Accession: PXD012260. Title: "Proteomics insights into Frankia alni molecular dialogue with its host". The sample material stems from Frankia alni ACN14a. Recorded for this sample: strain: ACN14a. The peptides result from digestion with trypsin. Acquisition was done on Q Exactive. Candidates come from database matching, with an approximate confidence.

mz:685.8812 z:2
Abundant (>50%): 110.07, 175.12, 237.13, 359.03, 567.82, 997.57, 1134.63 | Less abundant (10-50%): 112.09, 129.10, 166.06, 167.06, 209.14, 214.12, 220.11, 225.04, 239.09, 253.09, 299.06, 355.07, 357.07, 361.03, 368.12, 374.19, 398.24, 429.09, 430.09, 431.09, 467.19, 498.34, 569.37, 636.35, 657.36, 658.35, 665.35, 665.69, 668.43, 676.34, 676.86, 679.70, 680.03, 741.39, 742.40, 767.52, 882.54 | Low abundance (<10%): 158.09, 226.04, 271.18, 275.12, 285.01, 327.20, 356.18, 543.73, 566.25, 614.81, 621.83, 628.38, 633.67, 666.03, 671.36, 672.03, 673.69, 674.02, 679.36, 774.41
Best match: VHHDDVVAPILR 99%
PTMs: none | Matched intensity: 47% | Bond coverage: 8 of 11 | Observed mass: 1369.748 Da | Order not fixed by the main ion series: P9-L11
Explained peaks: y10 2+ 567.82, y1 175.12, b2 237.13, imm H 110.07, y10 1134.63, y9 997.57, y8 882.54, internal HD 253.09, y11 2+ 636.35, y7 767.52, b3 374.19, a2 209.14, y5 569.37, internal HDD 368.12, imm R-NH3 112.09, y4 498.34, internal HDDV 467.19, y2-NH3 271.18, b3-H2O 356.18, internal HH 275.12, y1-NH3 158.09